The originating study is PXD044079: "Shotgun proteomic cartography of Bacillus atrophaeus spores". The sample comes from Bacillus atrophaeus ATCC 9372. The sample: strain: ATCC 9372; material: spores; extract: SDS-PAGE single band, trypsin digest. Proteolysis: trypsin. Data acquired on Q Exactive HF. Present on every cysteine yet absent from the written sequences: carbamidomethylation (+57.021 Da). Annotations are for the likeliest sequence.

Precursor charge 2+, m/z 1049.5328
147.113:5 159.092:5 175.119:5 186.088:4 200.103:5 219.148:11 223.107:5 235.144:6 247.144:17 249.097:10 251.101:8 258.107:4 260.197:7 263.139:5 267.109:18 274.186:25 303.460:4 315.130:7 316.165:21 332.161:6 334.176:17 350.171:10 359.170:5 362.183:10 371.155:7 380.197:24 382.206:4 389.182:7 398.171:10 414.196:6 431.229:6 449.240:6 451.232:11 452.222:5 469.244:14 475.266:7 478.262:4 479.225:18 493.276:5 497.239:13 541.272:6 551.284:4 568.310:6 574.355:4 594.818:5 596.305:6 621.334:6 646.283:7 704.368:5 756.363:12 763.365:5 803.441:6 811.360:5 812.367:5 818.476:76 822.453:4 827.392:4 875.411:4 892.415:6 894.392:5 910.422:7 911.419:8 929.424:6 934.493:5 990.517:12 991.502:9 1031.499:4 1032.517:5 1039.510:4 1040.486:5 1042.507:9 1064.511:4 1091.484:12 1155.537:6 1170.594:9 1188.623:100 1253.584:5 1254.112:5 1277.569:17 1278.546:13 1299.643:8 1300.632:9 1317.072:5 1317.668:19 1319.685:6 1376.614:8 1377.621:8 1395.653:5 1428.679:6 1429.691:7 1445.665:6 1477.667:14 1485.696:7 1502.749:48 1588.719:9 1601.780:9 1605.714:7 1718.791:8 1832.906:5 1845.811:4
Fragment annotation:
147.113  y(1)
186.088  int GQ
219.148  a(2)
223.107  int SY-CO
235.144  int YV-CO
247.144  b(2)
251.101  int SY
258.107  int QE
260.197  y(2)
263.139  int YV
315.130  int GQE
316.165  b(3)-H2O
332.161  int SYV-H2O
334.176  b(3)
350.171  int SYV
359.170  int PFN
371.155  int PTGD
398.171  int FSY
414.196  int VGQE
469.244  a(4)
479.225  b(4)-H2O
497.239  b(4)
568.310  a(5)
574.355  y(5)
594.818  y(11)^2
596.305  b(5)
818.476  y(7)
892.415  b(8)-H2O
910.422  b(8)
911.419  b(8) 13C
990.517  y(9)
1188.623  y(11)
1300.632  y(12)-NH3
1317.668  y(12)
1377.621  b(13)
1502.749  y(14)
Peptide candidates:
* VFSYVGQEPTGDPFNSIIK	99%
PTMs: none
Elemental formula: C97H144N22O30
Error: +4.4 ppm
Share of listed intensity explained: 53%
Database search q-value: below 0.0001